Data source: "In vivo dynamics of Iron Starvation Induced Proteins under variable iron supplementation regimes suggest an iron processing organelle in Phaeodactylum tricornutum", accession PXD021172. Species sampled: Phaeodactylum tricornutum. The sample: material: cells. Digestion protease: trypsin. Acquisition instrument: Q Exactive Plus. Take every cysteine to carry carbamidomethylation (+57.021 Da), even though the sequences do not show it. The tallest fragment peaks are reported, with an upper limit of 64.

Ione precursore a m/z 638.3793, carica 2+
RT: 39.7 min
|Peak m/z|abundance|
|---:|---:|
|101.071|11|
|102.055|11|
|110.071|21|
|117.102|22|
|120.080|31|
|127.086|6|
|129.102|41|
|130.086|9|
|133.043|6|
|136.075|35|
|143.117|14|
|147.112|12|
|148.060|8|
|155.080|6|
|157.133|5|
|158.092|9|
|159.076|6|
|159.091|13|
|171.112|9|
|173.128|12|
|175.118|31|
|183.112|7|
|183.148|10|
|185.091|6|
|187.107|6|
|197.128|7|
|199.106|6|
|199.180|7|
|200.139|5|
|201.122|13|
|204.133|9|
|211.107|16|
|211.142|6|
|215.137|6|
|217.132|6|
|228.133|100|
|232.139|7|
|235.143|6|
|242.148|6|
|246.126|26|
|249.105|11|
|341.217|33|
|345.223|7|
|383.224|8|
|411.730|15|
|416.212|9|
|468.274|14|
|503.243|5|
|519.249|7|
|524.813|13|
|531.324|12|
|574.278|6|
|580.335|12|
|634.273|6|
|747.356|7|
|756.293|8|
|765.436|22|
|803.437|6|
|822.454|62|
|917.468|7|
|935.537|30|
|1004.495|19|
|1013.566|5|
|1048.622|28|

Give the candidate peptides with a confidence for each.
VQLLGPHSVLGR [99%]

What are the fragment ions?
175.118 y1
232.139 y2
345.223 y3
531.324 y5
765.436 y7
383.224 y7 2+
822.454 y8
411.730 y8 2+
935.537 y9
468.274 y9 2+
1048.622 y10
524.813 y10 2+
228.133 b2
341.217 b3
158.092 y1-NH3
580.335 y11-NH3 2+
211.107 b2-NH3
200.139 a2
127.086 GP-CO internal
143.117 LG-CO internal
155.080 GP internal
171.112 LG internal
187.107 SV internal
242.148 QL internal
101.071 imm. Q
110.071 imm. H

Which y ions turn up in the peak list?
y1, y2, y3, y5, y7, y8, y9 and y10.